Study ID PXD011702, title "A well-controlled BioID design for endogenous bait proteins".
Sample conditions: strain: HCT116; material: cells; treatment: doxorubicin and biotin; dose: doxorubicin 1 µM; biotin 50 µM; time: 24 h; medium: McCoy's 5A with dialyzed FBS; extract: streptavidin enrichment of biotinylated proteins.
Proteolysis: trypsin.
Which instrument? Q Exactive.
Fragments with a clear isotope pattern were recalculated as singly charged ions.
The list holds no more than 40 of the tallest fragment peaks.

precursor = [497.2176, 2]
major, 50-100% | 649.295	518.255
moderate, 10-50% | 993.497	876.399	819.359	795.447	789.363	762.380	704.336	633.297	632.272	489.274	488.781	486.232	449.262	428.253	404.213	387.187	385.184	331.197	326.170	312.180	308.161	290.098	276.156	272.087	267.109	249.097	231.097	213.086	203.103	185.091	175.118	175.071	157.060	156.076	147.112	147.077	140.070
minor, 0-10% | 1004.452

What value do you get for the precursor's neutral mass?
992.421 Da, found by subtracting 1.00728 from the m/z and multiplying the difference by 2.

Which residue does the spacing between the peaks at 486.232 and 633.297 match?
The distance between the peaks is 147.065, which fits the residue mass of phenylalanine (F), 147.068.

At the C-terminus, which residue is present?
H (histidine).

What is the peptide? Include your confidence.
SSDAFTTQH
Confidence: 0.99
Could also be: none close

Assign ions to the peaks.
| m/z | ion |
|---|---|
| 147.077 | a(2) |
| 156.076 | y(1) |
| 157.060 | b(2)-H2O |
| 175.071 | b(2) |
| 267.109 | y(2)-NH3 |
| 272.087 | b(3)-H2O |
| 290.098 | b(3) |
| 385.184 | y(3) |
| 486.232 | y(4) |
| 633.297 | y(5) |
| 704.336 | y(6) |
| 819.359 | y(7) |